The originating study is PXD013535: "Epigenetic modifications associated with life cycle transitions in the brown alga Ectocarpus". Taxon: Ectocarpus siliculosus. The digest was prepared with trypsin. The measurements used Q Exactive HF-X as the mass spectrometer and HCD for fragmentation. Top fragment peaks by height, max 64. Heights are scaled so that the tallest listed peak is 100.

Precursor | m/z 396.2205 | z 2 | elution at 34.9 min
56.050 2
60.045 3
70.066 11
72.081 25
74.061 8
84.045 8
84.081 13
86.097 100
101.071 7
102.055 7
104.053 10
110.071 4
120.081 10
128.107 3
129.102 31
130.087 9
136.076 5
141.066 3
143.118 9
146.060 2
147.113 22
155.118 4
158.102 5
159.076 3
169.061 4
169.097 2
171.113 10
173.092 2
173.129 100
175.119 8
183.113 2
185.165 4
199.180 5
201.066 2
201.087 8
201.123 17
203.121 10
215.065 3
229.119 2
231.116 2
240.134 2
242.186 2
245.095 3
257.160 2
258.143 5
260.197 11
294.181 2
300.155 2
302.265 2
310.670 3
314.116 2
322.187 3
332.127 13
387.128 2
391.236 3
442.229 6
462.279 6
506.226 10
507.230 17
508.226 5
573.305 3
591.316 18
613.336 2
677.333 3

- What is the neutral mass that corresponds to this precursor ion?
  Neutral mass = 2 × (m/z − 1.00728) = 790.426 Da.

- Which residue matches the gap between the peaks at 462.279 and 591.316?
  Gap of 129.037 observed, consistent with residue mass 129.043 for glutamate (E).

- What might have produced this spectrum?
  TVEAMLK - high, 99%

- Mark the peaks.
  72.081 V immonium | 74.061 a1 | 84.045 E-H2O immonium | 84.081 K-NH3 immonium | 86.097 L/I immonium | 102.055 E immonium | 104.053 M immonium | 129.102 y1-H2O | 130.087 y1-NH3 | 147.113 y1 | 173.092 int(EA-CO) | 173.129 a2 | 183.113 b2-H2O | 201.087 int(EA) | 201.123 b2 | 229.119 int(VE) | 242.186 y2-H2O | 260.197 y2 | 300.155 int(VEA) | 314.116 int(EAM-H2O) | 332.127 int(EAM) | 391.236 y3 | 462.279 y4 | 573.305 y5-H2O | 591.316 y5